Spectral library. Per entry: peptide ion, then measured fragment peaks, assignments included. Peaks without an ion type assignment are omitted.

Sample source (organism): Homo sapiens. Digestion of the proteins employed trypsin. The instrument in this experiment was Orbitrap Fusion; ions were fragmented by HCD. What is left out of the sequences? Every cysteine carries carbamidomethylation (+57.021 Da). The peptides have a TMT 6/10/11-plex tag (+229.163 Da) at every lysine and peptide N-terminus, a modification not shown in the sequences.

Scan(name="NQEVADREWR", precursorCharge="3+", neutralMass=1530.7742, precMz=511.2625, ions=[
    (102.055,0.16,"imm E"),
    (175.119,0.35,"y1"),
    (230.170,0.24,"whole tag"),
    (323.674,0.66,"y4++"),
    (344.213,0.17,"b1"),
    (361.198,0.83,"y2"),
    (372.677,0.37,"y5-NH3++"),
    (466.241,0.43,"y7++"),
    (472.271,0.51,"b2"),
    (505.592,0.21,"precursor-NH3+++"),
    (521.778,0.30,"b7++"),
    (573.318,0.15,"a3"),
    (586.300,0.65,"b8++"),
    (601.315,1.00,"b3"),
    (629.315,0.12,"y4-NH3"),
    (679.339,0.19,"b9++"),
    (700.385,0.19,"b4"),
    (744.344,0.31,"y5-NH3"),
    (815.381,0.66,"y6-NH3"),
    (886.449,0.35,"b6"),
    (914.450,0.17,"y7-NH3")
])
Estimated confidence: 0.90

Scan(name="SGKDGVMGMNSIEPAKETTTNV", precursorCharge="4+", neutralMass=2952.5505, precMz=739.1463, ions=[
    (215.103,0.07,"y2-NH3"),
    (216.098,0.08,"internal TN"),
    (230.170,0.12,"whole tag"),
    (232.129,0.12,"y2"),
    (423.758,0.17,"b4++"),
    (501.803,0.24,"b6++"),
    (567.323,0.27,"b7++"),
    (595.335,0.15,"y9++"),
    (595.835,0.50,"b8++"),
    (655.398,0.12,"internal EPAK"),
    (661.354,0.41,"b9++"),
    (718.376,0.53,"b10++"),
    (752.887,0.54,"b11-H2O++"),
    (756.450,0.08,"internal PAKET"),
    (761.892,1.00,"b11++"),
    (764.089,0.11,"b16+++"),
    (807.103,0.08,"b17+++"),
    (809.429,0.10,"b12-H2O++"),
    (809.929,0.12,"b12-H2O++ 13C"),
    (818.434,0.24,"b12++"),
    (840.784,0.10,"b18+++"),
    (874.462,0.10,"b19+++"),
    (882.956,0.50,"b13++"),
    (1021.574,0.09,"y7"),
    (1172.643,0.08,"b8-H2O"),
    (1189.663,0.60,"y9"),
    (1318.705,0.14,"y10")
])
Estimated confidence: 0.99

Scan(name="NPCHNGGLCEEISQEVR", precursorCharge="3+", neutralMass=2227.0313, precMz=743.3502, ions=[
    (110.071,0.45,"imm H"),
    (175.119,0.19,"y1"),
    (230.170,0.17,"whole tag"),
    (274.187,0.27,"y2"),
    (344.213,0.30,"b1"),
    (369.681,0.27,"b4++"),
    (426.703,0.36,"b5++"),
    (455.214,0.40,"b6++"),
    (475.211,0.30,"b7-NH3++"),
    (483.724,1.00,"b7++"),
    (531.752,0.10,"b8-NH3++"),
    (540.267,0.24,"b8++"),
    (573.301,0.15,"a3"),
    (601.297,0.76,"b3"),
    (618.321,0.60,"y5"),
    (620.282,0.10,"b9++"),
    (684.803,0.17,"b10++"),
    (731.405,0.44,"y6"),
    (737.347,0.11,"precursor-H2O+++"),
    (737.678,0.27,"precursor-NH3+++"),
    (738.353,0.44,"b4"),
    (740.813,0.13,"b11-NH3++"),
    (749.324,0.29,"b11++"),
    (860.448,0.48,"y7"),
    (989.491,0.52,"y8"),
    (1149.521,0.94,"y9"),
    (1262.606,0.19,"y10"),
    (1319.624,0.20,"y11"),
    (1376.648,0.42,"y12"),
    (1490.691,0.19,"y13")
])
Estimated confidence: 0.99

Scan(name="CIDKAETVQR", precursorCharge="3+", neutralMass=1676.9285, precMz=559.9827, ions=[
    (158.093,0.12,"y1-NH3"),
    (175.119,0.84,"y1"),
    (230.170,0.55,"whole tag"),
    (286.151,0.16,"y2-NH3"),
    (390.201,0.21,"b1"),
    (488.290,0.18,"b4++"),
    (523.809,0.23,"b5++"),
    (530.820,1.00,"y7++"),
    (553.982,0.17,"precursor-H2O+++"),
    (554.313,0.25,"precursor-NH3+++"),
    (588.330,0.67,"b6++"),
    (618.312,0.67,"b3"),
    (629.848,0.20,"b7-H2O++"),
    (638.853,0.76,"b7++"),
    (644.877,0.22,"y9++"),
    (645.376,0.23,"y9++ 13C"),
    (679.384,0.14,"b8-H2O++"),
    (688.388,0.46,"b8++"),
    (703.375,0.13,"y6"),
    (752.414,0.67,"b9++")
])
Estimated confidence: 0.99